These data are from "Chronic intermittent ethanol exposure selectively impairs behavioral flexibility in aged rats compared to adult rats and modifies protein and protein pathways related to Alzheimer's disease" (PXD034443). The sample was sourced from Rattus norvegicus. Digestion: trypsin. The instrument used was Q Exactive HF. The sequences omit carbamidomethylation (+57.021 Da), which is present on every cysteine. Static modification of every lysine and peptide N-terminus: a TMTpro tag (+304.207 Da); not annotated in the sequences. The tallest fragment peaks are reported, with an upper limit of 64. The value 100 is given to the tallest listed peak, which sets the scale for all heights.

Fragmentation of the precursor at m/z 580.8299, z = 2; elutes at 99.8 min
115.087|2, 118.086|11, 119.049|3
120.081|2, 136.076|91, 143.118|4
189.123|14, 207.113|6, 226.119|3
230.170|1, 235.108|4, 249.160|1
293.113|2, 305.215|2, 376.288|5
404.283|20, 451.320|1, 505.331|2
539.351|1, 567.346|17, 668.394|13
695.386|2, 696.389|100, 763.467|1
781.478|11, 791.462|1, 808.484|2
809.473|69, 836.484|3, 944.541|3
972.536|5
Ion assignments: 118.086 (y1); 136.076 (imm. Y); 189.123 (y2); 207.113 (int YA-CO); 235.108 (int YA); 293.113 (int YE); 305.215 (tag ion); 376.288 (a1); 404.283 (b1); 539.351 (a2); 567.346 (b2); 668.394 (a3); 696.389 (b3); 781.478 (a4); 791.462 (b4-H2O); 809.473 (b4); 944.541 (a5); 972.536 (b5)
Proposed sequence: VYELYAV
Chance of being right: 99%
Modifications: only the fixed ones | Chemical formula: C50[13C]7H86N8[15N]2O15 | Theoretical neutral mass: 1159.6450 Da | Error: +0.2 ppm | Intensity explained: 93% | Cleavages seen: 6 of 6 | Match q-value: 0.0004 | Taxon: Rattus norvegicus | Measured neutral mass: 1159.645 Da